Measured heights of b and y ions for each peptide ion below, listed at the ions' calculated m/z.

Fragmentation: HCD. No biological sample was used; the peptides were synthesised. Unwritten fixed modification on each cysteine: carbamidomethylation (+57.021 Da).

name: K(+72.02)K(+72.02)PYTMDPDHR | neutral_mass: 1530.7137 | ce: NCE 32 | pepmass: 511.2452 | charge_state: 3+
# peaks
156.593 (4) (y2++)
175.119 (33) (y1)
201.123 (78) (b2++)
249.650 (1) (b3++)
262.632 (61) (y4++)
312.178 (100) (y2)
320.146 (8) (y5++)
381.705 (4) (b5++)
385.666 (2) (y6++)
401.239 (54) (b2)
427.205 (8) (y3)
498.292 (5) (b3)
524.258 (93) (y4)
566.248 (12) (y9++)
639.284 (19) (y5)
661.356 (13) (b4)
666.306 (2) (y10++)
770.325 (9) (y6)
871.373 (7) (y7)
893.444 (4) (b6)
1008.471 (1) (b7)
1034.436 (4) (y8)
1131.489 (1) (y9)

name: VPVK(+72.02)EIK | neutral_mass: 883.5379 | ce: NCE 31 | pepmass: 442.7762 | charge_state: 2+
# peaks
147.113 (34) (y1)
197.128 (16) (b2)
260.197 (16) (y2)
295.181 (1) (y4++)
296.197 (3) (b3)
313.181 (5) (b5++)
389.239 (4) (y3)
393.242 (100) (y6++)
496.313 (2) (b4)
589.356 (18) (y4)
625.356 (6) (b5)
688.424 (19) (y5)
785.477 (39) (y6)

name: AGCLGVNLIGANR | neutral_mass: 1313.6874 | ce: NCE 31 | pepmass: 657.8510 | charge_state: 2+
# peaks
129.066 (26) (b2)
175.119 (44) (y1)
289.096 (86) (b3)
289.162 (7) (y2)
360.199 (22) (y3)
402.181 (5) (b4)
417.220 (57) (y4)
459.202 (16) (b5)
530.305 (26) (y5)
558.270 (7) (b6)
593.822 (1) (y11++)
622.332 (2) (y12++)
643.389 (23) (y6)
672.313 (15) (b7)
757.432 (53) (y7)
785.397 (2) (b8)
856.500 (27) (y8)
898.482 (6) (b9)
913.521 (100) (y9)
955.503 (5) (b10)
1026.540 (8) (b11)
1026.605 (28) (y10)
1140.583 (1) (b12)
1186.636 (8) (y11)
1243.658 (1) (y12)

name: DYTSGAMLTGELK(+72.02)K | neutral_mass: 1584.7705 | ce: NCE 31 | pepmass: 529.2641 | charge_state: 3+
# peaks
147.113 (100) (y1)
279.098 (22) (b2)
295.181 (1) (y4++)
347.229 (44) (y2)
374.216 (21) (y6++)
380.145 (7) (b3)
460.313 (35) (y3)
496.278 (1) (y8++)
560.308 (5) (y10++)
589.356 (20) (y4)
595.236 (15) (b6)
646.377 (60) (y5)
654.347 (2) (y12++)
720.340 (1) (b13++)
726.276 (5) (b7)
747.425 (50) (y6)
860.509 (9) (y7)
940.408 (1) (b9)
991.549 (5) (y8)
1119.608 (3) (y10)

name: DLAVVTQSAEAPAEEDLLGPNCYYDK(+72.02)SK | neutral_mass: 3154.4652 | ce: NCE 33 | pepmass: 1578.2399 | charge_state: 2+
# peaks
229.118 (22) (b2)
300.155 (100) (b3)
399.224 (68) (b4)
498.292 (24) (b5)
1303.562 (32) (y10)

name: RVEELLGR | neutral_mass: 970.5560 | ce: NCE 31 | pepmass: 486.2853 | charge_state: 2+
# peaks
175.119 (100) (y1)
232.140 (6) (y2)
256.177 (7) (b2)
314.177 (1) (b5++)
345.224 (7) (y3)
385.219 (5) (b3)
458.309 (19) (y4)
514.262 (12) (b4)
587.351 (10) (y5)
627.346 (29) (b5)
716.394 (14) (y6)
740.430 (12) (b6)
797.452 (15) (b7)
815.462 (22) (y7)

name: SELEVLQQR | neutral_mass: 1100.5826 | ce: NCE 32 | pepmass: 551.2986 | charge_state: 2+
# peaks
175.119 (32) (y1)
217.082 (100) (b2)
272.664 (1) (y4++)
303.178 (15) (y2)
322.198 (5) (y5++)
330.166 (28) (b3)
431.236 (40) (y3)
443.261 (6) (y7++)
459.209 (14) (b4)
544.320 (69) (y4)
558.277 (4) (b5)
643.389 (67) (y5)
772.431 (66) (y6)
799.420 (1) (b7)
885.515 (53) (y7)
1014.558 (1) (y8)